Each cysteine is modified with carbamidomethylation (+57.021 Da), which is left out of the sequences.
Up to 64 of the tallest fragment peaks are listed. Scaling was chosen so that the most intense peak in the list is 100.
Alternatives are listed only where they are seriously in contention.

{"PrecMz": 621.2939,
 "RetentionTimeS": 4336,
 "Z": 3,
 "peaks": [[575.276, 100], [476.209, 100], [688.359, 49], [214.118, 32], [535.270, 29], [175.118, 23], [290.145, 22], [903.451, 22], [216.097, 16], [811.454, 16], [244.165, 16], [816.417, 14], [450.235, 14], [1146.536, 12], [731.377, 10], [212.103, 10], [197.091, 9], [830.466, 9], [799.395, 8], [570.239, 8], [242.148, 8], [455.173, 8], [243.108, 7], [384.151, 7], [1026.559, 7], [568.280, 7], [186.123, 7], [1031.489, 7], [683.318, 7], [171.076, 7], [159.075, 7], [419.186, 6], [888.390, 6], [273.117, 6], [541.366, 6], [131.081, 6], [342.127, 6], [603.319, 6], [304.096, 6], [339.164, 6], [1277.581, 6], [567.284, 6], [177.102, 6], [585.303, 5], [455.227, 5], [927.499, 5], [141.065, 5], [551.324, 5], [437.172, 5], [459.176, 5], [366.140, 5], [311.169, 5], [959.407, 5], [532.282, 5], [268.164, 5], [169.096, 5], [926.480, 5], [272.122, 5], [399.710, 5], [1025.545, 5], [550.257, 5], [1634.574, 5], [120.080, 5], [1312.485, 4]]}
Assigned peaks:
| m/z | ion |
|---|---|
| 175.12 | y1 |
| 290.15 | y2 |
| 419.19 | y3 |
| 476.21 | y4 |
| 575.28 | y5 |
| 688.36 | y6 |
| 816.42 | y7 |
| 903.45 | y8 |
| 1146.54 | y11 |
| 1277.58 | y12 |
| 159.08 | b2 |
| 585.30 | b7 |
| 888.39 | b10 |
| 273.12 | y2-NH3 |
| 459.18 | y4-NH3 |
| 799.40 | y7-NH3 |
| 399.71 | y7-H2O^2 |
| 141.07 | b2-H2O |
| 212.10 | b3-H2O |
| 384.15 | b5-NH3 |
| 567.28 | b7-H2O |
| 131.08 | a2 |
| 216.10 | internal SQ |
| 242.15 | internal QL |
| 243.11 | internal AGN |
| 304.10 | internal MDG |
Likeliest peptide: GTAGNALMDGASQLVGEN[Deamidated]R (prob. 99%)
Chemical formula: C74H124N24O30S
Precursor mass error: -2.0 ppm
Share of listed intensity explained: 61%
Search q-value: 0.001
Measured neutral mass: 1860.860 Da

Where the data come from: Proteins were cut into peptides with trypsin. The spectra were recorded on LTQ Orbitrap Velos.